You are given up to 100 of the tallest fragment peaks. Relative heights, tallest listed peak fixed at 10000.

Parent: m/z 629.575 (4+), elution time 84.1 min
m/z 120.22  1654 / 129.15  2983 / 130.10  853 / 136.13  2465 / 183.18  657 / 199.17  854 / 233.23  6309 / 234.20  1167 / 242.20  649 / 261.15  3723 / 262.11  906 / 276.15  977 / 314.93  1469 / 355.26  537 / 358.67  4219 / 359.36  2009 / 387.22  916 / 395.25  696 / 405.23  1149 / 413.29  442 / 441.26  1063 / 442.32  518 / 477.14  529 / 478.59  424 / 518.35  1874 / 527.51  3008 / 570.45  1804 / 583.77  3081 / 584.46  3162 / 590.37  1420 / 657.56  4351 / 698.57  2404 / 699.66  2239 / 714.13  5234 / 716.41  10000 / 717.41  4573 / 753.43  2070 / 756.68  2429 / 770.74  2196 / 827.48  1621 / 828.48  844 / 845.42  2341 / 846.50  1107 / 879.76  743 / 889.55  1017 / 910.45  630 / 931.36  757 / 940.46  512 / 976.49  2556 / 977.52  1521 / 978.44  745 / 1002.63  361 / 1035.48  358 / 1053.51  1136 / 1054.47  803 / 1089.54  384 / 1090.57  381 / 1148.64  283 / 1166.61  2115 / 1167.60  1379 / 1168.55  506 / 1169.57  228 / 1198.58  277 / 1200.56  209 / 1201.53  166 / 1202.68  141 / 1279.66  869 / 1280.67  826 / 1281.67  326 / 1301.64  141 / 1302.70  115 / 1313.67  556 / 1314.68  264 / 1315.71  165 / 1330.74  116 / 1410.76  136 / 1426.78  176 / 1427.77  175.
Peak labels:
y2+: 276.15
y3+: 405.23
y4+: 518.35
y6+: 716.41
y6++: 358.67
y7+: 845.42
y8+: 976.49
y9+: 1089.54
y10+: 1202.68
b2+: 261.15
b10+: 1198.58
b11+: 1313.67
b11++: 657.56
b12+: 1426.78
b12++: 714.13
b13++: 770.74
y1-H2O+: 129.15
y3-H2O+: 387.22
b5-H2O+: 590.37
a2+: 233.23
immonium F: 120.22
y6+ M+1: 717.41
y7+ M+1: 846.50
y8+ M+1: 977.52
b11+ M+1: 1314.68
b12+ M+1: 1427.77
Match: LFPLHEKDFADILMEPTLEEK
Estimated probability: 0.99
Modifications: none
Intensity explained: 54%
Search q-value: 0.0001
Measured neutral mass: 2514.271 Da
Order not shown by the fragments: L1-F2, P3-A10, P16-T17, E20-K21

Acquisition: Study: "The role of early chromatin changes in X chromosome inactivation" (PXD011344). This one is from Mus musculus. Sample details: strain: TX1072 female embryonic stem cell line or derived clone; material: embryonic stem cell nuclear extract; extract: anti-FLAG immunoprecipitation, on-bead digest. Enzymatic digestion was performed using trypsin. Tandem mass spectra were obtained on Orbitrap Fusion by means of HCD fragmentation. Fragment masses are of low resolution, good to about 0.5 m/z.